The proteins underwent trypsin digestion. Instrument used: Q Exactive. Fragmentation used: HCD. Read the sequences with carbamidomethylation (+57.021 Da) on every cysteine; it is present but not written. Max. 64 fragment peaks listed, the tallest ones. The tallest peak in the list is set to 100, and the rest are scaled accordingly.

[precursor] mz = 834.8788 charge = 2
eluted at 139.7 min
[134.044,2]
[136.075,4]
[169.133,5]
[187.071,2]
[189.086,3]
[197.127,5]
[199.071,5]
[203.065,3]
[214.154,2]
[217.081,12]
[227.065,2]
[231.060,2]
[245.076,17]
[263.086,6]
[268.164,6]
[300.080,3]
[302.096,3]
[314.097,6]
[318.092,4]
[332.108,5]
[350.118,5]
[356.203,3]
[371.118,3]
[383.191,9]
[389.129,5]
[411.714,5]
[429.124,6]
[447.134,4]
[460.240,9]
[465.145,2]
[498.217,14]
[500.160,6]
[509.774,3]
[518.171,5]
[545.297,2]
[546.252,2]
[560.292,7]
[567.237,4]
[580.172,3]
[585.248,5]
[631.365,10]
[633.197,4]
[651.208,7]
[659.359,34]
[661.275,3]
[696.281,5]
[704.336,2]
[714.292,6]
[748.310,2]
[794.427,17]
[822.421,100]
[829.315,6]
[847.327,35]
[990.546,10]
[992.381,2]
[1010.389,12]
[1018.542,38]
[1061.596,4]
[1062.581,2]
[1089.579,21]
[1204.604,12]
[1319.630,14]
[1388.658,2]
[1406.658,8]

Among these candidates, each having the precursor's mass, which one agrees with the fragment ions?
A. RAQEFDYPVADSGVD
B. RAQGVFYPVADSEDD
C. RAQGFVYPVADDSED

Selected: C, RAQGFVYPVADDSED.

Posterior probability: 0.99
Peak assignments:
134.04  y1
263.09  y2
350.12  y3
465.15  y4
580.17  y5
651.21  y6
847.33  y8
1010.39  y9
356.20  b3
560.29  b5
659.36  b6
822.42  b7
411.71  b7²⁺
460.24  b8²⁺
1018.54  b9
509.77  b9²⁺
1089.58  b10
545.30  b10²⁺
1204.60  b11
1319.63  b12
1406.66  b13
245.08  y2-H2O
332.11  y3-H2O
447.13  y4-H2O
633.20  y6-H2O
829.32  y8-H2O
992.38  y9-H2O
1388.66  b13-H2O
631.37  a6
794.43  a7
990.55  a9
169.13  PV-CO internal
187.07  AD internal
189.09  SE-CO internal
197.13  PV internal
199.07  SE-H2O internal
203.07  DS internal
217.08  SE internal
231.06  DD internal
268.16  PVA internal
300.08  DDS-H2O internal
302.10  ADD internal
318.09  DDS internal
383.19  PVAD internal
389.13  ADDS internal
498.22  PVADD internal
585.25  PVADDS internal
136.08  imm. Y